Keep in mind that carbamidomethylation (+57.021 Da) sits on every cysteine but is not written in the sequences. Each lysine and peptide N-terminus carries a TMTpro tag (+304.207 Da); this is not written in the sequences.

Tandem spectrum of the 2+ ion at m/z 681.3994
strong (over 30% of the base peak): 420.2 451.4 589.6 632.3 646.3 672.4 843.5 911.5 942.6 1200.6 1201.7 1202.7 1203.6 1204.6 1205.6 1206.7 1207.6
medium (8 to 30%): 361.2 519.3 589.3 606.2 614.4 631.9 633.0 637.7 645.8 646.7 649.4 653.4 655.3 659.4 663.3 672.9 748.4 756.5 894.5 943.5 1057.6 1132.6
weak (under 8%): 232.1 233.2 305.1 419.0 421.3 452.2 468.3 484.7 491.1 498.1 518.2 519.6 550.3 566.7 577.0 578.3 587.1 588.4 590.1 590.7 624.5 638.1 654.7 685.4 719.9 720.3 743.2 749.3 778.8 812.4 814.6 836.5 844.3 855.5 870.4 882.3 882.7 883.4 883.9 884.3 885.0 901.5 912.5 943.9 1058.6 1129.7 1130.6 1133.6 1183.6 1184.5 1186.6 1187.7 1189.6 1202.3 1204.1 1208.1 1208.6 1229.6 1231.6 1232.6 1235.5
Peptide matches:
* DVSAAYK	99%
Calculated monoisotopic mass: 1360.7848 Da; Bond coverage: 6 of 6; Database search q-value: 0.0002; Taxon: Streptomyces formicae; Precursor neutral mass: 1360.784 Da; Order not shown by the fragments: none
Fragment ions: 420.2 [b1]; 942.6 [y6]; 672.4 [precursor-H2O++]; 843.5 [y5]; 911.5 [b6]; 451.4 [y1]; 614.4 [y2]; 748.4 [b5]; 519.3 [b2]; 606.2 [b3]; 649.4 [a4]; 659.4 [b4-H2O]; 756.5 [y4]; 943.5 [y6 M+1]; 912.5 [b6 M+1]; 844.3 [y5 M+1]; 685.4 [y3]; 588.4 [b3-H2O]; 452.2 [y1 M+1]; 421.3 [b1 M+1]; 749.3 [b5 M+1]; 578.3 [a3]

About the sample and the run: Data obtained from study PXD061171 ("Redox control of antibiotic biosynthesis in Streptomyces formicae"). Sample organism: Streptomyces formicae. The proteins had been digested by trypsin. The spectra come from Orbitrap Eclipse, and fragmentation was by CID. Fragment m/z values are accurate only to about 0.5.